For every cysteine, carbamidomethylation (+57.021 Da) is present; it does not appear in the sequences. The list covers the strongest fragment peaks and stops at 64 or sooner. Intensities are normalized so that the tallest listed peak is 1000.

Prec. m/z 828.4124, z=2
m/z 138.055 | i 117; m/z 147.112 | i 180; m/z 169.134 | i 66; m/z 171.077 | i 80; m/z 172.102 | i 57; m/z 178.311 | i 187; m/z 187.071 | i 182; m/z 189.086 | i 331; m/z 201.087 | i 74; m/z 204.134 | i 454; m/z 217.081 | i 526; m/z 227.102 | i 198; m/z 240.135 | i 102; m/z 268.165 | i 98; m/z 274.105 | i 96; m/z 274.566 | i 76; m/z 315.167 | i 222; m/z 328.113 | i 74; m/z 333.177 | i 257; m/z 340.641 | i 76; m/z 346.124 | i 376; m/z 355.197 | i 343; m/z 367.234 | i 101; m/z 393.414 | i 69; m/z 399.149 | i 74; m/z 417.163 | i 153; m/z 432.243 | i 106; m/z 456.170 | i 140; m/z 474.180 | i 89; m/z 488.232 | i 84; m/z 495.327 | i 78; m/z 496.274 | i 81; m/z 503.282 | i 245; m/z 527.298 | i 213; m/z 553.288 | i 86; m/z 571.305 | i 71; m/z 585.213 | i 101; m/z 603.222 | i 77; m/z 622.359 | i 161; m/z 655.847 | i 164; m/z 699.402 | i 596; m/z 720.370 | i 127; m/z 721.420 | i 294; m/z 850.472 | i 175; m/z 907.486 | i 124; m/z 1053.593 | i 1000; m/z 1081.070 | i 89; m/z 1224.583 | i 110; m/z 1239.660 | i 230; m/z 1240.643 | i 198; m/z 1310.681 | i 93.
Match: SEEAGEPEKPVAVEGK, very high
Mods: none | Precursor error: +3.2 ppm | Bond coverage: 11 of 15 | Protein match: Reticulon (RTN1, A0A6P9FED9) | Protein positions: 233-248 | Species: Zalophus californianus | Precursor neutral mass: 1654.810 Da | Order not shown by the fragments: S1-E2, P7-K9, P10-V11
Peak labels:
m/z 138.055 | i 117 | ann ?; m/z 147.112 | i 180 | ann y1; m/z 169.134 | i 66 | ann ?; m/z 171.077 | i 80 | ann ?; m/z 172.102 | i 57 | ann ?; m/z 178.311 | i 187 | ann ?; m/z 187.071 | i 182 | ann internal GE; m/z 189.086 | i 331 | ann a2; m/z 201.087 | i 74 | ann internal EA; m/z 204.134 | i 454 | ann y2; m/z 217.081 | i 526 | ann b2; m/z 227.102 | i 198 | ann internal EP; m/z 240.135 | i 102 | ann ?; m/z 268.165 | i 98 | ann internal PVA; m/z 274.105 | i 96 | ann ?; m/z 274.566 | i 76 | ann ?; m/z 315.167 | i 222 | ann y3-H2O; m/z 328.113 | i 74 | ann b3-H2O; m/z 333.177 | i 257 | ann y3; m/z 340.641 | i 76 | ann ?; m/z 346.124 | i 376 | ann b3; m/z 355.197 | i 343 | ann internal PEK; m/z 367.234 | i 101 | ann internal PVAV; m/z 393.414 | i 69 | ann ?; m/z 399.149 | i 74 | ann b4-H2O; m/z 417.163 | i 153 | ann b4; m/z 432.243 | i 106 | ann y4; m/z 456.170 | i 140 | ann b5-H2O; m/z 474.180 | i 89 | ann b5; m/z 488.232 | i 84 | ann ?; m/z 495.327 | i 78 | ann ?; m/z 496.274 | i 81 | ann internal PVAVE; m/z 503.282 | i 245 | ann y5; m/z 527.298 | i 213 | ann y10++; m/z 553.288 | i 86 | ann ?; m/z 571.305 | i 71 | ann ?; m/z 585.213 | i 101 | ann b6-H2O; m/z 603.222 | i 77 | ann b6; m/z 622.359 | i 161 | ann ?; m/z 655.847 | i 164 | ann y13++; m/z 699.402 | i 596 | ann y7; m/z 720.370 | i 127 | ann y14++; m/z 721.420 | i 294 | ann ?; m/z 850.472 | i 175 | ann ?; m/z 907.486 | i 124 | ann ?; m/z 1053.593 | i 1000 | ann y10; m/z 1081.070 | i 89 | ann ?; m/z 1224.583 | i 110 | ann b12; m/z 1239.660 | i 230 | ann y12; m/z 1240.643 | i 198 | ann ?; m/z 1310.681 | i 93 | ann y13.

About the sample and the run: Sample origin: Zalophus californianus. Sample conditions: material: cerebrospinal fluid; setting: stranded animals in rehabilitation, collected post-mortem. Proteins were proteolysed with trypsin. Instrument: Orbitrap Fusion Lumos.